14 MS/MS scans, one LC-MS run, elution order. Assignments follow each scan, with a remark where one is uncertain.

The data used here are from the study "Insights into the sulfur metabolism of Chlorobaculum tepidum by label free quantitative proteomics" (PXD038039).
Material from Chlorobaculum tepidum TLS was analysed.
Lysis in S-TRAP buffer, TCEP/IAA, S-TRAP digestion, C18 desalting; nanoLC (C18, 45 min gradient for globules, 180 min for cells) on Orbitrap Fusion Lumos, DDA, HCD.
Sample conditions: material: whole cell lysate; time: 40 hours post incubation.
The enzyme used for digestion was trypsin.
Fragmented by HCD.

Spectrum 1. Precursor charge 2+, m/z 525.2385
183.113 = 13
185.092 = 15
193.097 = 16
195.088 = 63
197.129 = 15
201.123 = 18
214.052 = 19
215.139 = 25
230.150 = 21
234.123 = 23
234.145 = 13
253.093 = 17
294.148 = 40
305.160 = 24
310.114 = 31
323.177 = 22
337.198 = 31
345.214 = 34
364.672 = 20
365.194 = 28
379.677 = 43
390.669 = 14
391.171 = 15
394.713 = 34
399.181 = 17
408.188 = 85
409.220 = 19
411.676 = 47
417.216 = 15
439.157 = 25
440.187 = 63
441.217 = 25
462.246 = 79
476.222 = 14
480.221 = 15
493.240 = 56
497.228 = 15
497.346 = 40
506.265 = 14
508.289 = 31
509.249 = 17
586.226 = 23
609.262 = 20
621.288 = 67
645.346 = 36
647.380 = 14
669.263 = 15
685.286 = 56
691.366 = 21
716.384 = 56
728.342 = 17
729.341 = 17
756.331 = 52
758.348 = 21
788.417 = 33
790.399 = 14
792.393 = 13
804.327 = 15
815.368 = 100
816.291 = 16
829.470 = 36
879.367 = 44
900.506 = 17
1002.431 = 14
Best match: GIGHDEFM[+15.9949]K, firm
Molecular formula: C45H68N12O15S
Matched intensity: 47%
Measured neutral mass: 1048.462 Da
Fragment assignments: 230.150 y2-CH4SO, 294.148 y2, 310.114 internal-GHD, 337.198 a4, 365.194 b4, 379.677 y6-CH4SO²⁺, 408.188 y7-CH4SO²⁺, 411.676 y6²⁺, 439.157 internal-GHDE, 440.187 y7²⁺, 441.217 y3, 480.221 b5, 493.240 p-CH4SO²⁺, 609.262 b6, 621.288 y5-CH4SO, 685.286 y5, 756.331 b7, 758.348 y6-CH4SO, 804.327 y6-H2O, 815.368 y7-CH4SO, 879.367 y7

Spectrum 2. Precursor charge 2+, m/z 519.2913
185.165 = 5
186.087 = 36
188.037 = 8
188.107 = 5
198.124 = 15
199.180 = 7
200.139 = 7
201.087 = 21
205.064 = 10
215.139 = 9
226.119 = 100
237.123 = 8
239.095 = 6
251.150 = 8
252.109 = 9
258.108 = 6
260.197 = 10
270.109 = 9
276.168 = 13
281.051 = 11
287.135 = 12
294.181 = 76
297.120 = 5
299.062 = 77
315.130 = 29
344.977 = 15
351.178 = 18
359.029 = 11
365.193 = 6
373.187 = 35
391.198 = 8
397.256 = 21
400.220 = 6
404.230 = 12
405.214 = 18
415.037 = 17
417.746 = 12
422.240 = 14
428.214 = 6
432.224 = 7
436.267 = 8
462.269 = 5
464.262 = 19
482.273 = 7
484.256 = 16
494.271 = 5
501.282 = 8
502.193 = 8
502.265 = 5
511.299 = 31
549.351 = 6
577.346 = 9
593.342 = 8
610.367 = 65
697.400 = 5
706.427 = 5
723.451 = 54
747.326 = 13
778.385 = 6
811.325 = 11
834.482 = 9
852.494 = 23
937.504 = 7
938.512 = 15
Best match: GGAEIVNHLK, firm
Molecular formula: C45H76N14O14
Matched intensity: 38%
Measured neutral mass: 1036.568 Da
Fragment assignments: 186.087 b3, 258.108 internal-GAE, 260.197 y2, 287.135 a4, 297.120 b4-H2O, 315.130 b4, 351.178 internal-VNH, 365.193 internal-NHL, 397.256 y3, 400.220 a5, 417.746 y7-H2O²⁺, 428.214 b5, 462.269 y8²⁺, 464.262 internal-IVNH, 494.271 y4-NH3, 511.299 y4, 593.342 y5-NH3, 610.367 y5, 706.427 y6-NH3, 723.451 y6, 778.385 b8, 834.482 y7-H2O, 852.494 y7

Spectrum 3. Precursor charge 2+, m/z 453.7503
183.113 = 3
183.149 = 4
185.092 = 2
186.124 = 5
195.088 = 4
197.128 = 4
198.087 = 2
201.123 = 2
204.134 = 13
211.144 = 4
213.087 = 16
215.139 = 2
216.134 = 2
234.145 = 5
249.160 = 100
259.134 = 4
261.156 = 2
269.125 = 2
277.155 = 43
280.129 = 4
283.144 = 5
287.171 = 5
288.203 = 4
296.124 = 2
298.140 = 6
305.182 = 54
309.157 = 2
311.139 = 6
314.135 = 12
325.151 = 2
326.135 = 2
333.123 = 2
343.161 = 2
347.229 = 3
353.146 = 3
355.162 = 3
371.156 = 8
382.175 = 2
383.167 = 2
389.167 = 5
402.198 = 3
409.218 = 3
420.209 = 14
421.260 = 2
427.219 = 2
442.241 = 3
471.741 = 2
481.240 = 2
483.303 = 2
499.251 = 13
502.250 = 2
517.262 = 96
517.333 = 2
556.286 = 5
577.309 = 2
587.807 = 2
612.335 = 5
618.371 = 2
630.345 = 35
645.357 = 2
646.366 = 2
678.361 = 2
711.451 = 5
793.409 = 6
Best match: LYIPDTGK, firm
Molecular formula: C42H67N9O13
Matched intensity: 79%
Measured neutral mass: 905.486 Da
Fragment assignments: 183.149 internal-IP-CO, 185.092 internal-PD-CO, 186.124 y2-H2O, 204.134 y2, 211.144 internal-IP, 213.087 internal-PD, 249.160 a2, 259.134 y5²⁺, 277.155 b2, 287.171 y3-H2O, 296.124 internal-PDT-H2O, 305.182 y3, 314.135 internal-PDT, 371.156 internal-PDTG, 402.198 y4-H2O, 420.209 y4, 427.219 internal-IPDT, 499.251 y5-H2O, 517.262 y5, 612.335 y6-H2O, 630.345 y6, 793.409 y7

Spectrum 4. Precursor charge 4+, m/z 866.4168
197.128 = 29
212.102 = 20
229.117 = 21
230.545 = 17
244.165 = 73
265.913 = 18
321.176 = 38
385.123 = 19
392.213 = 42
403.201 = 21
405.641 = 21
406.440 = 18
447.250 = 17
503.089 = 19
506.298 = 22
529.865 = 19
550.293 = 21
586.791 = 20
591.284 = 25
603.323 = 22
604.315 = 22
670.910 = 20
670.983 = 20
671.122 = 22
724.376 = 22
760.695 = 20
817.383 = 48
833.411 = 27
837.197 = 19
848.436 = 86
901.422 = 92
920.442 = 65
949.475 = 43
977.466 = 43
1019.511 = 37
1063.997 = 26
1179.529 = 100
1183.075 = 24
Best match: KLMSYDEPEREAPSPAPVEASSAVSTENGSGIR as its M+1 isotope, tentative
Measured neutral mass: 3461.638 Da (M+1 peak)
Fragment assignments: 603.323 y6, 817.383 b14²⁺, 833.411 y8, 901.422 b16²⁺, 920.442 y9, 949.475 y20-H2O²⁺, 1019.511 y10, 1063.997 b19²⁺

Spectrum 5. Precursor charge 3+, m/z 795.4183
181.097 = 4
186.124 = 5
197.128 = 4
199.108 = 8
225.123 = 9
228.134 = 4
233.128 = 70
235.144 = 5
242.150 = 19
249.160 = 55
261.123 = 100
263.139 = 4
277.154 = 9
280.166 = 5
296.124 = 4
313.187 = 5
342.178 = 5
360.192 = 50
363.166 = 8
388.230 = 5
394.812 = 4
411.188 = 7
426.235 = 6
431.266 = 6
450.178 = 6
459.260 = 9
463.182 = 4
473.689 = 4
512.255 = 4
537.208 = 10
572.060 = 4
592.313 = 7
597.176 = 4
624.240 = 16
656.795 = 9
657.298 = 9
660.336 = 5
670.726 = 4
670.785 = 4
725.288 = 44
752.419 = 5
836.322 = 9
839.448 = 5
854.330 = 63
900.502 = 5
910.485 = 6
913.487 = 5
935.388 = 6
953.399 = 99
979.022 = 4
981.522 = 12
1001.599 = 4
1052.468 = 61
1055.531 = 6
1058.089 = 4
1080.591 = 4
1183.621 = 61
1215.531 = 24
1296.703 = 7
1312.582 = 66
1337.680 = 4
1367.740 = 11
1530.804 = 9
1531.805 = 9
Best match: LQADPTVQYAIPGESRPLHYK as its M+1 isotope, good
Molecular formula: C108H167N29O32
Matched intensity: 15%
Measured neutral mass: 2383.233 Da (M+1 peak)
Fragment assignments: 225.123 b2-NH3, 242.150 b2, 313.187 b3, 411.188 b4-NH3, 592.313 y10²⁺, 900.502 y7, 1183.621 y10, 1296.703 y11, 1337.680 b13-NH3, 1367.740 y12, 1530.804 y13, 1531.805 y13 isotope

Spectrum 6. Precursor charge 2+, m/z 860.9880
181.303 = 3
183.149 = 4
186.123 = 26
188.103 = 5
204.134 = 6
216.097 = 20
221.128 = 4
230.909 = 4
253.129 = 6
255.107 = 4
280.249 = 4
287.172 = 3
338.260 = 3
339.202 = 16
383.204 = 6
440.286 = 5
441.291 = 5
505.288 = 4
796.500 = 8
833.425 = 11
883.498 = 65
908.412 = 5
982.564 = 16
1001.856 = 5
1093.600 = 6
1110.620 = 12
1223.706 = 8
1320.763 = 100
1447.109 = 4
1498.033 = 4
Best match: NTGKPIQVPVGGEVLGR, good
Molecular formula: C75H129N23O23
Matched intensity: 77%
Measured neutral mass: 1719.961 Da
Fragment assignments: 186.123 internal-GK, 188.103 a2, 216.097 b2, 255.107 b3-H2O, 287.172 internal-TGK, 339.202 internal-PIQ, 383.204 b4-H2O, 883.498 y9, 982.564 y10, 1093.600 y11-NH3, 1110.620 y11, 1223.706 y12, 1320.763 y13

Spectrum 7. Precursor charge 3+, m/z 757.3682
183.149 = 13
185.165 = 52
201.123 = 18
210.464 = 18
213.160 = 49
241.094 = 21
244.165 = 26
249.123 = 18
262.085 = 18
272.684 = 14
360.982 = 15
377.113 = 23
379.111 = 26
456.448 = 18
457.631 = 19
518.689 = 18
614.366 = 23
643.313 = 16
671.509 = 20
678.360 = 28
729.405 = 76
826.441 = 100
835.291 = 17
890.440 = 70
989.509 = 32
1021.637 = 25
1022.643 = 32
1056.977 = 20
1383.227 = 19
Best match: IVGSASWGSTNGYVPDLDKM[+15.9949]R as its M+1 isotope, tentative
Measured neutral mass: 2269.083 Da (M+1 peak)
Fragment assignments: 185.165 a2, 213.160 b2, 614.366 y5-CH4SO, 678.360 y5, 826.441 y7-CH4SO, 890.440 y7, 989.509 y8

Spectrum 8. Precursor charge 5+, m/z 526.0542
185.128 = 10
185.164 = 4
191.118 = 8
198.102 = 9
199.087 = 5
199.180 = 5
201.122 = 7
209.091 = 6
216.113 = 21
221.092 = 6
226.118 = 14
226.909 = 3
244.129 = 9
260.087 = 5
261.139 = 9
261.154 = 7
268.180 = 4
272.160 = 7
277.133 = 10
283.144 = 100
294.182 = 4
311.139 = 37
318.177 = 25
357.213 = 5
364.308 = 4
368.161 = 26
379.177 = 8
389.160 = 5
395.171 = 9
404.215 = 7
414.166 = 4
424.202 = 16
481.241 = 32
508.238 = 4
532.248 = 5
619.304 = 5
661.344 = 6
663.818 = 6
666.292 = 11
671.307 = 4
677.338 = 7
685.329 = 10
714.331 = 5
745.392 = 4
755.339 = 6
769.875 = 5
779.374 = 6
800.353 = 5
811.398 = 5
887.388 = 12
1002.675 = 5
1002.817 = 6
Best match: LAFDKIDGFAEHGHTVSDGFYGNK as its M+1 isotope, good
Molecular formula: C119H169N31O37
Matched intensity: 28%
Measured neutral mass: 2625.235 Da (M+1 peak)
Fragment assignments: 185.128 b2, 244.129 y2-NH3, 260.087 internal-SDG, 261.154 y2, 318.177 y3, 357.213 internal-DKI, 368.161 internal-GFY, 481.241 y4, 685.329 y6, 769.875 b14²⁺, 800.353 y7, 811.398 b15-H2O²⁺, 887.388 y8

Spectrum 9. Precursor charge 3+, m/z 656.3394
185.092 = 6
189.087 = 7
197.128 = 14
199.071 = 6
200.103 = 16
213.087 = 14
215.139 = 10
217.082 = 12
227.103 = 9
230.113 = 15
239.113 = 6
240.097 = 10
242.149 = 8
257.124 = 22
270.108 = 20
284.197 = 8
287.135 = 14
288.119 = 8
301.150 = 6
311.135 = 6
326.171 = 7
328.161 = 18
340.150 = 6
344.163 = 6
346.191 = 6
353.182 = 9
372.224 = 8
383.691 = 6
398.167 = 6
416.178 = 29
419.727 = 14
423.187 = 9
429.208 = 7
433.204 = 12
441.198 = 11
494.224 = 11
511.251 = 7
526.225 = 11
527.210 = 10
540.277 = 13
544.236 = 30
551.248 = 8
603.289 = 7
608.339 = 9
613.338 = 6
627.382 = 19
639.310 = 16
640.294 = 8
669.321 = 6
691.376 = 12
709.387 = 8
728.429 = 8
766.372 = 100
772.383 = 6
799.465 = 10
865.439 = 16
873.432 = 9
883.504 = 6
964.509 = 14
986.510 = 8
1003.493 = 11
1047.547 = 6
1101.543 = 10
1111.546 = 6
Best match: PAASPALTFM[+15.9949]VVPEYTTR, firm
Molecular formula: C89H139N21O27S
Matched intensity: 30%
Measured neutral mass: 1965.996 Da
Fragment assignments: 230.113 internal-AAS, 326.171 internal-VPE, 383.691 y6²⁺, 540.277 y4, 608.339 b7, 669.321 y5, 691.376 b8-H2O, 709.387 b8, 766.372 y6, 865.439 y7, 964.509 y8, 1003.493 b10, 1047.547 y9-CH4SO, 1111.546 y9

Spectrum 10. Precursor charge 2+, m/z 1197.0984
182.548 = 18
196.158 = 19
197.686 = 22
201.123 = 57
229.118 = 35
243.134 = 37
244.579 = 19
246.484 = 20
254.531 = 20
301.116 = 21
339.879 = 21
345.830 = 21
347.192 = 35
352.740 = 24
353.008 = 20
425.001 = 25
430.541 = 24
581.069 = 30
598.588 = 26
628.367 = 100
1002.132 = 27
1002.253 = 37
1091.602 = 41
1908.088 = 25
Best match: EVLESWANGEWFTSKPALAEK as its M+1 isotope, tentative
Measured neutral mass: 2392.182 Da (M+1 peak)
Fragment assignments: 201.123 a2, 229.118 b2, 301.116 internal-NGE, 347.192 y3, 628.367 y6, 1091.602 y10

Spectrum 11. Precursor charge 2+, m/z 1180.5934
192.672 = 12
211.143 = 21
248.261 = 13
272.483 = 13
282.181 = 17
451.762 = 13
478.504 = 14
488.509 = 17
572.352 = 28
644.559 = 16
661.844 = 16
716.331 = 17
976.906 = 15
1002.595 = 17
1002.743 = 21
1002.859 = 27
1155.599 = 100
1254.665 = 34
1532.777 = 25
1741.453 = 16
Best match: PIAADM[+15.9949]TLNYVPLEEDLAAAAR, good
Molecular formula: C103H166N26O35S
Matched intensity: 48%
Measured neutral mass: 2359.172 Da
Fragment assignments: 211.143 b2, 282.181 b3, 572.352 y6, 716.331 b7, 1155.599 y11, 1254.665 y12

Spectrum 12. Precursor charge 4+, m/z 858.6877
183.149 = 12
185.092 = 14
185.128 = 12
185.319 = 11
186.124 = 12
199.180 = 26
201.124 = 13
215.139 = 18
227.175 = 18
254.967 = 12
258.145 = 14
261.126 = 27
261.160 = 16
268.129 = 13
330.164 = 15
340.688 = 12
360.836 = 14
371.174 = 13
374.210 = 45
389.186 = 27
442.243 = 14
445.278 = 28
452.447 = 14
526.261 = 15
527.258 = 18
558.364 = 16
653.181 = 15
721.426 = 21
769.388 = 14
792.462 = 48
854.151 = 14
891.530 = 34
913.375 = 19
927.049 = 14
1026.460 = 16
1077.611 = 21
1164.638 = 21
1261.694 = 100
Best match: ILM[+15.9949]IQPNYHSGGAEIAGNWTPSWVAYIGGALK as its M+1 isotope, good
Molecular formula: C158H236N40O44S
Matched intensity: 60%
Measured neutral mass: 3430.722 Da (M+1 peak)
Fragment assignments: 185.092 internal-PS, 185.128 internal-IA, 199.180 a2, 227.175 b2, 261.126 internal-LM[+15.9949], 371.174 internal-PSW, 374.210 b3, 389.186 internal-M[+15.9949]IQ, 445.278 y5, 558.364 y6, 721.426 y7, 792.462 y8, 891.530 y9, 1077.611 y10, 1164.638 y11, 1261.694 y12

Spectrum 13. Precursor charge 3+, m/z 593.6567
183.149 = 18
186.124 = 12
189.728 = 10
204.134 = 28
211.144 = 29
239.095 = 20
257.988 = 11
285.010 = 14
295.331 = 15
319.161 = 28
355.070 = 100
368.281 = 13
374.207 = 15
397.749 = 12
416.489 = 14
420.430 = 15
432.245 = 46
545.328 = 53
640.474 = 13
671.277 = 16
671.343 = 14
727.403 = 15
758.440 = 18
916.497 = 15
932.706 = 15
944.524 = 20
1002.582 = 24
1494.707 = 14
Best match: LAFEPLYWNVLLDGK as its M+1 isotope, good
Molecular formula: C87H128N18O22
Matched intensity: 36%
Measured neutral mass: 1777.948 Da (M+1 peak)
Fragment assignments: 186.124 y2-H2O, 204.134 y2, 319.161 y3, 374.207 internal-PLY, 432.245 y4, 545.328 y5, 758.440 y7, 944.524 y8

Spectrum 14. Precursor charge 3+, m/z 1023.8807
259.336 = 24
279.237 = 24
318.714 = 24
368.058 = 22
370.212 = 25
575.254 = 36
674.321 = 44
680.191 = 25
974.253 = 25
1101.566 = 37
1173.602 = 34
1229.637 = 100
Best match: KTVVPFLDELSPEALSIGAVNTIVNDNGR as its M+1 isotope, tentative
Measured neutral mass: 3068.620 Da (M+1 peak)
Fragment assignments: 575.254 y5, 674.321 y6, 1101.566 y10, 1229.637 y12